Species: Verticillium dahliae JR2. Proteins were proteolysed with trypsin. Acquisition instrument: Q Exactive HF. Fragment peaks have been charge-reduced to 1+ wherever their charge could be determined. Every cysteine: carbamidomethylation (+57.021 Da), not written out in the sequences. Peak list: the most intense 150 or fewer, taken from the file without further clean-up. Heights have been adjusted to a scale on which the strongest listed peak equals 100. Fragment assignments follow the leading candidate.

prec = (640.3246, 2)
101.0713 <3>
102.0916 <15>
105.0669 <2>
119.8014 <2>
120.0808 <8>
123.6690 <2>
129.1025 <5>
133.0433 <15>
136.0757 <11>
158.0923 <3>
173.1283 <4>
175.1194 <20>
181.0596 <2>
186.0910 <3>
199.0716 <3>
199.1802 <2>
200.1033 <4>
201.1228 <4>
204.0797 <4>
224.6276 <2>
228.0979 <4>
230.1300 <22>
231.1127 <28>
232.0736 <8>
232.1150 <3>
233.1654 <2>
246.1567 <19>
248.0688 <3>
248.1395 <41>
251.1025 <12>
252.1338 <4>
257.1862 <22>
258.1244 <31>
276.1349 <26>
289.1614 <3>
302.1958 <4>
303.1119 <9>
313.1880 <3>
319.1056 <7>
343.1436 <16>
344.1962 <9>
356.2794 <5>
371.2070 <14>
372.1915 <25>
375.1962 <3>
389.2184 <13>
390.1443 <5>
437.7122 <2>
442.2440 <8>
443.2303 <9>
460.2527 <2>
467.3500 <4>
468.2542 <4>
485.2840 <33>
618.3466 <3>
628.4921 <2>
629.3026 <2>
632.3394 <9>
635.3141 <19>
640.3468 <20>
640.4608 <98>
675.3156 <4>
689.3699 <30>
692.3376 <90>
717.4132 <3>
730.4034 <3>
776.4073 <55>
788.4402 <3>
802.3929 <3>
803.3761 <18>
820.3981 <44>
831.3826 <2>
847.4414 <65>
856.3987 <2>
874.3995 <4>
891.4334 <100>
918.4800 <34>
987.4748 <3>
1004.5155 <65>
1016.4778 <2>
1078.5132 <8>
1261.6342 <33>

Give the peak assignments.
| m/z | ion |
|---|---|
| 175.1194 | y1 +R |
| 246.1567 | y2 +A |
| 375.1962 | y3 +E |
| 635.3141 | y5 +PY |
| 692.3376 | y6 +G |
| 820.3981 | y7 +Q |
| 891.4334 | y8 +A |
| 1004.5155 | y9 +I |
| 276.1349 | b2 +QF |
| 389.2184 | b3 +I |
| 460.2527 | b4 +A |
| 158.0923 | y1-NH3 |
| 675.3156 | y6-NH3 |
| 802.3929 | y7-H2O |
| 803.3761 | y7-NH3 |
| 874.3995 | y8-NH3 |
| 437.7122 | y8-NH3(2+) |
| 258.1244 | b2-H2O |
| 371.2070 | b3-H2O |
| 372.1915 | b3-NH3 |
| 442.2440 | b4-H2O |
| 443.2303 | b4-NH3 |
| 1016.4778 | b9-H2O |
| 101.0713 | a1 |
| 248.1395 | a2 |
| 200.1033 | AQ internal |
| 313.1880 | IAQ internal |
| 120.0808 | imm F |
| 136.0757 | imm Y |

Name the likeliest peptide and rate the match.
1. QFIAQGPYEAR: 0.99

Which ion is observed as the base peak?
For m/z 891.4334, the assignment is y8: the last 8 residues (AQGPYEAR), charge 1+.

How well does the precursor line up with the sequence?
Since the calculated m/z is 640.3251, the error works out to -0.8 ppm.

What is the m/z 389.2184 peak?
For m/z 389.2184, the assignment is b3: the first 3 residues (QFI), charge 1+.